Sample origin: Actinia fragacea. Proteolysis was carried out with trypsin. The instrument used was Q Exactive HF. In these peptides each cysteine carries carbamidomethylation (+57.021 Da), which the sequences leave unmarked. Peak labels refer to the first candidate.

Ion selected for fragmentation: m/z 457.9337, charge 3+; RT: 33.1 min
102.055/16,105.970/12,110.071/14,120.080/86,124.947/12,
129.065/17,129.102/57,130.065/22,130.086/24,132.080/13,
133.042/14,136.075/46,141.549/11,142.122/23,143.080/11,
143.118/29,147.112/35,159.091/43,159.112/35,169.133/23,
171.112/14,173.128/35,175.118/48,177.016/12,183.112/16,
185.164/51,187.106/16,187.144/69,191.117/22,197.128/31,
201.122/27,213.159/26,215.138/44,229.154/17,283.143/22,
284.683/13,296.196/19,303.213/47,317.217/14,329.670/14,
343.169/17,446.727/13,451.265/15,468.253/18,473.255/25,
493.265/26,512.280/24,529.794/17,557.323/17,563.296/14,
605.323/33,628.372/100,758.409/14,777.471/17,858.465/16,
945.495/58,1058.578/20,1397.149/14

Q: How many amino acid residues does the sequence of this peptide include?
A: Length: 12 residues.

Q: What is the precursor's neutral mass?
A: 1370.779 Da. Working: subtract the proton mass 1.00728 from the m/z, then multiply by 3.

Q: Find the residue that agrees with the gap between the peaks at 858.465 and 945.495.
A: Gap: 87.030 | Match: serine (S) | Residue mass: 87.032

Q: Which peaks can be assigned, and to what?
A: y(1) 175.118, y(2) 303.213, y(5) 628.372, y(7) 858.465, y(8) 945.495, y(8)^2 473.255, y(9) 1058.578, y(9)^2 529.794, b(2) 215.138, b(2)-H2O 197.128, b(3)-H2O 296.196, a(2) 187.144, E immonium 102.055

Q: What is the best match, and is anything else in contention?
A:
#1 LTVISTEPLDKR, 99%

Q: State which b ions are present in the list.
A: b2.

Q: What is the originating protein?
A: Uncharacterized protein LOC116291958 (LOC116291958, A0A6P8HF54, Actinia tenebrosa), residues 110 to 121.

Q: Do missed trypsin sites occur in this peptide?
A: 1, namely after K11.

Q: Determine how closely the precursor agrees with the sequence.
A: The calculated m/z equals 457.9329; accordingly, the error equals +1.7 ppm.